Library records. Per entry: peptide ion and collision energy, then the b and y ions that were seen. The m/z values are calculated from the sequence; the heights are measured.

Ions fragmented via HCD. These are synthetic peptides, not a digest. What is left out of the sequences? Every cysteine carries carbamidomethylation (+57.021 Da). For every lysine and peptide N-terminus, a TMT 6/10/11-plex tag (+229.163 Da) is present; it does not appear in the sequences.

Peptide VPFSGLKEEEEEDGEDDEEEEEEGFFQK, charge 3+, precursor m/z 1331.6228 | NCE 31
329.239:100 b1
974.501:95 b13++
855.493:44 y5
1125.047:34 b16++
1182.560:34 b17++
651.403:28 y3
984.535:25 y6
376.276:24 y1
1113.578:23 y7
1832.815:23 y27++
504.334:20 y2
787.945:18 b10++
1247.082:18 b18++
1242.620:17 y8
1629.748:17 y11
1067.533:16 b15++
1311.603:15 b19++
852.466:14 b11++
1376.124:13 b20++
723.424:12 b9++
916.988:12 b12++
1371.663:11 y9
1569.688:11 b23++
1744.775:11 y12
798.471:10 y4
1500.706:10 y10
1440.645:9 b21++
658.903:8 b8++
1003.012:8 b14++
1505.167:8 b22++
1598.199:8 b24++
594.381:6 b7++
573.360:5 b3
660.392:5 b4
830.497:5 b6

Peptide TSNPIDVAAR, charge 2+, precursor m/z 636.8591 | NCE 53
175.119:100 y1
532.293:75 b3
416.262:49 y4
331.218:31 b1
418.250:27 b2
246.156:13 y2
317.193:12 y3
857.457:7 b6
531.289:4 y5
266.148:3 y5++
629.346:3 b4
741.425:3 y7
742.430:3 b5

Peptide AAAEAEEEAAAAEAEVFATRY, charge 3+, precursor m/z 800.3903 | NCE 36
772.404:100 b6
643.361:82 b5
572.324:57 b4
901.446:45 b7
657.336:43 y5
1156.563:37 y10
956.484:36 y8
756.404:29 y6
1085.526:28 y9
885.446:27 y7
510.267:25 y4
1227.600:24 y11
1030.489:20 b8
1101.526:16 b9
439.230:15 y3
443.282:12 b3
338.182:11 y2
1172.563:10 b10
1298.638:10 y12
1243.600:7 b11
372.244:4 b2
1369.675:4 y13
301.207:3 b1
182.081:2 y1
543.267:2 y9++

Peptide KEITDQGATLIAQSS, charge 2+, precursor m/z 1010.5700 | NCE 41
615.858:100 b7++
651.377:64 b8++
701.901:31 b9++
1045.629:21 b5
716.471:19 b2
587.428:12 b1
829.555:8 b3
1230.709:8 b7
106.050:5 y1
1173.688:5 b6
1301.747:5 b8
758.443:4 b10++
193.082:3 y2
930.602:3 b4
1402.794:3 b9

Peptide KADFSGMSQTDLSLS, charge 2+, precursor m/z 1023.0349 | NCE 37
813.914:100 b11++
598.331:34 b7++
773.492:32 b3
705.876:31 b9++
641.847:30 b8++
587.428:16 b1
1064.614:12 b6
1195.655:12 b7
756.400:11 b10++
1007.593:7 b5
870.456:6 b12++
1282.687:6 b8
658.465:5 b2
920.561:5 b4
219.134:4 y2
913.972:3 b13++
1410.745:3 b9
1626.820:2 b11